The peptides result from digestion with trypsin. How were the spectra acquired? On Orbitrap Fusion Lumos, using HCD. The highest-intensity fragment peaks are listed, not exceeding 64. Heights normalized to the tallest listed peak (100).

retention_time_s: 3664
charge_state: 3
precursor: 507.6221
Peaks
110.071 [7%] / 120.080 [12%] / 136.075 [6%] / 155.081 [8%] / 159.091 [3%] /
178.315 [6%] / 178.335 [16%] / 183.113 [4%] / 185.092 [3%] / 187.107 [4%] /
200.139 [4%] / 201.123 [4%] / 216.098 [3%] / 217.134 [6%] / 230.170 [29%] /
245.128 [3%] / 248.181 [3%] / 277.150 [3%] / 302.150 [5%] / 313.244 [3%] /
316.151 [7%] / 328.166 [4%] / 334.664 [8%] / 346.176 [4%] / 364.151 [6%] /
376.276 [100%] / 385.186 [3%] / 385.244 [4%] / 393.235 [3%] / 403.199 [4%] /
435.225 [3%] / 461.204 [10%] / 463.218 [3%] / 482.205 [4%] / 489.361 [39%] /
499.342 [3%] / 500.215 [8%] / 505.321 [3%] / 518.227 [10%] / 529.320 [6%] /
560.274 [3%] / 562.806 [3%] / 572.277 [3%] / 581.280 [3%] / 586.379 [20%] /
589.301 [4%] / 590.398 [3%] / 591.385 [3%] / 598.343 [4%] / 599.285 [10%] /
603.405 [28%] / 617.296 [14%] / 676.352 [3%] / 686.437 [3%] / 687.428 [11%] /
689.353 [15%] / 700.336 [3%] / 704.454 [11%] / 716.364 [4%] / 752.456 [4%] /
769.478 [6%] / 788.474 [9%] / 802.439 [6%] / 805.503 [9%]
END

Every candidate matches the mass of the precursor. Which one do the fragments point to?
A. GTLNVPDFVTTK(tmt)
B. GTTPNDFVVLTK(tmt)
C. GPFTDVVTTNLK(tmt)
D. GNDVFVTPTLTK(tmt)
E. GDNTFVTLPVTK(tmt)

C, GPFTDVVTTNLK(tmt). b and y ions matched: 1 for A, 2 for B, 11 for C, 2 for D and 1 for E.

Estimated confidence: high
Fragment ions: 376.276: y1 | 489.361: y2 | 230.170: intact tag | 603.405: y3 | 586.379: y3-NH3 | 617.296: b6 | 120.080: Imm-F | 687.428: y4-NH3 | 704.454: y4 | 461.204: int(PFTD) | 518.227: b5 | 599.285: b6-H2O | 805.503: y5 | 788.474: y5-NH3 | 155.081: b2 | 500.215: b5-H2O | 316.151: int(TDV) | 364.151: int(FTD) | 217.134: int(PF-CO) | 302.150: b3 | 328.166: int(PFT-H2O) | 346.176: int(PFT) | 716.364: b7 | 589.301: a6 | 183.113: int(VT-H2O) | 403.199: b4 | 201.123: int(VT) | 216.098: int(TN) | 245.128: int(PF) | 560.274: int(PFTDV) | 463.218: int(FTDV) | 385.186: b4-H2O | 686.437: y4-H2O